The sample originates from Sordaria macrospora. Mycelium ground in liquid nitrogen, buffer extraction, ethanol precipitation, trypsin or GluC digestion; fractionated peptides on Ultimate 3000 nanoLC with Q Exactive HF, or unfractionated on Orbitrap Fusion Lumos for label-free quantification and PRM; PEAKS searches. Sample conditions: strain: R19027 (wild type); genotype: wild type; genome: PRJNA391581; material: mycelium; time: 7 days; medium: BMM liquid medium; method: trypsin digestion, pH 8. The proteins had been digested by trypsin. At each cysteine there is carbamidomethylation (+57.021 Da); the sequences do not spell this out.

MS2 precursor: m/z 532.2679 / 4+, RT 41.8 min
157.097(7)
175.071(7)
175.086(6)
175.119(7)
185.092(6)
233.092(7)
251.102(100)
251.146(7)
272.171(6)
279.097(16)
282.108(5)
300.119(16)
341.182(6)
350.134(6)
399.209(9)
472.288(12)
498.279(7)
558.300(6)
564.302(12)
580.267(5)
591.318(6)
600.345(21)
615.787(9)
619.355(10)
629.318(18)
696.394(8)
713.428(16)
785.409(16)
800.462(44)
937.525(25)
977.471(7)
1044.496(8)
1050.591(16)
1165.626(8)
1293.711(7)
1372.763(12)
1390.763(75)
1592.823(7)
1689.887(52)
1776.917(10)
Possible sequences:
1. DYASPSDPKDIHSLQSLPR (prob. 0.99)
Mods: none
Monoisotopic mass: 2125.0440 Da
Matched intensity: 78%
Taxon: Sordaria macrospora
Observed mass: 2125.042 Da
Fragment matches:
157.097	internal SP-CO
175.119	y1+
185.092	internal SP
251.102	a2+
272.171	y2+
279.097	b2+
282.108	internal PSD-H2O
300.119	internal PSD
341.182	internal DPK
350.134	b3+
472.288	y4+
600.345	y5+
696.394	y6-NH3+
713.428	y6+
800.462	y7+
937.525	y8+
1050.591	y9+
1165.626	y10+
1293.711	y11+
1372.763	y12-H2O+
1390.763	y12+
1592.823	y14+
1689.887	y15+
1776.917	y16+